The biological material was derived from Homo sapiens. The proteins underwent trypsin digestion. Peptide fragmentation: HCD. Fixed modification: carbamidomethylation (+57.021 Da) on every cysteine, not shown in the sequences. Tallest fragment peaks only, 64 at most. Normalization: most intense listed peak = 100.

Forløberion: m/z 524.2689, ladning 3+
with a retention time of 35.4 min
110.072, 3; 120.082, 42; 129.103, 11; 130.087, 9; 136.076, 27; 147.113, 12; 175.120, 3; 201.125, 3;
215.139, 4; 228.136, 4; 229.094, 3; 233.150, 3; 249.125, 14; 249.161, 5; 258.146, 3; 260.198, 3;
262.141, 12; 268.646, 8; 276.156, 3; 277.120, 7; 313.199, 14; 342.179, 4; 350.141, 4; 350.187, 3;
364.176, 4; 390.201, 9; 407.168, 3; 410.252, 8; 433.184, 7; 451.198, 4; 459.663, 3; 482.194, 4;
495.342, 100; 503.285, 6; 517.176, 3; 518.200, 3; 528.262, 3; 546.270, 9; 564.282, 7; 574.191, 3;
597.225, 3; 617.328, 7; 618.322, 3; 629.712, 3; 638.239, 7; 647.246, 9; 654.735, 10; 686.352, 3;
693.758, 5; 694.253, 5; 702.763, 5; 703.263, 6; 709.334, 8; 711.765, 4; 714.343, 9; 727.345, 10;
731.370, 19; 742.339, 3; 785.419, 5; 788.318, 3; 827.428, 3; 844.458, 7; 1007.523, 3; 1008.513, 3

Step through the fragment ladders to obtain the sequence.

Charge 3+ and m/z 524.2689 put the neutral mass of the precursor at 1569.785 Da.

y ions in order from the C-terminus, measured from water plus a proton (19.018):
y1 147.113: +128.095 = K
y2 276.156: +129.043 = E
y3 390.201: +114.045 = N
y4 503.285: +113.084 = L/I
y5 617.328: +114.043 = N
y6 731.370: +114.042 = N
y7 844.458: +113.088 = L/I
y8 1007.523: +163.065 = Y
Interval from the last y ion to the full peptide (MH+): 563.27 = an unassigned stretch

b series, read from the N-terminus, beginning at a proton (1.007):
b? 451.198: +450.191 = an unassigned stretch
b? 564.282: +113.084 = L/I
b? 727.345: +163.063 = Y

Putting the steps together: [450.191]LYLNNLNEK. This is not a full sequence. I and L are not distinguished.

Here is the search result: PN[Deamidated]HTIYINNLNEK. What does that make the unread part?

The gap of 450.191 is PN[Deamidated]HT, calculated 450.186.
Its calculated mass is 1569.779 Da, and the precursor gives 1569.785.

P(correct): 99%
Assignments: 147.113: y_1; 276.156: y_2; 390.201: y_3; 503.285: y_4; 617.328: y_5; 731.370: y_6; 844.458: y_7; 1007.523: y_8; 451.198: b_4; 564.282: b_5; 727.345: b_6; 364.176: b_6(2+); 129.103: y_1-H2O; 130.087: y_1-NH3; 258.146: y_2-H2O; 714.343: y_6-NH3; 827.428: y_7-NH3; 433.184: b_4-H2O; 546.270: b_5-H2O; 709.334: b_6-H2O; 342.179: int INN; 110.072: immonium H; 136.076: immonium Y